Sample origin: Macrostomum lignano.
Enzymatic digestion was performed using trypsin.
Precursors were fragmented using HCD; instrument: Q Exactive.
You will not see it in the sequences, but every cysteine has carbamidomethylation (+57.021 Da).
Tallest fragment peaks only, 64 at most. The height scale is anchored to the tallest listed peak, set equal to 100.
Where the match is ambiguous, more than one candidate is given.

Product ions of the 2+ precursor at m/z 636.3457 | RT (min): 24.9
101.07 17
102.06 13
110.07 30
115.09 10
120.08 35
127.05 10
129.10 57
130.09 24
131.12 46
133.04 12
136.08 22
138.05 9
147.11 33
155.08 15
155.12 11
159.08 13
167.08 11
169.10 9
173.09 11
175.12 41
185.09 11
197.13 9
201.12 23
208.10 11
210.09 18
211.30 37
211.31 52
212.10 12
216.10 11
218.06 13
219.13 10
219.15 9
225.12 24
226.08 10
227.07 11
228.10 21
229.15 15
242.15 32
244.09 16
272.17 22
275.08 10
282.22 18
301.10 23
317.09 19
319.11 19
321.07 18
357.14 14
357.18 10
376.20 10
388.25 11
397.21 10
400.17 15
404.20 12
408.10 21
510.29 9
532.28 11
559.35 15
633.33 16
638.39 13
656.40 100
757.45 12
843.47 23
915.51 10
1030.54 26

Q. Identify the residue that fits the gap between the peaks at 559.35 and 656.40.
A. Between the peaks lies a gap of 97.05, matching proline (P), for which the residue mass is 97.05.

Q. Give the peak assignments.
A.
y1	147.11
y5	559.35
y6	656.40
y7	757.45
y9	915.51
y10	1030.54
b2	242.15
b3	357.18
y1-H2O	129.10
y1-NH3	130.09
y6-H2O	638.39
b2-NH3	225.12
internal TPPT	397.21
internal PPTTL	510.29
imm Q	101.07

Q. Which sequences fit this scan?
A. {"IQDSATPPTTLK": "99%"}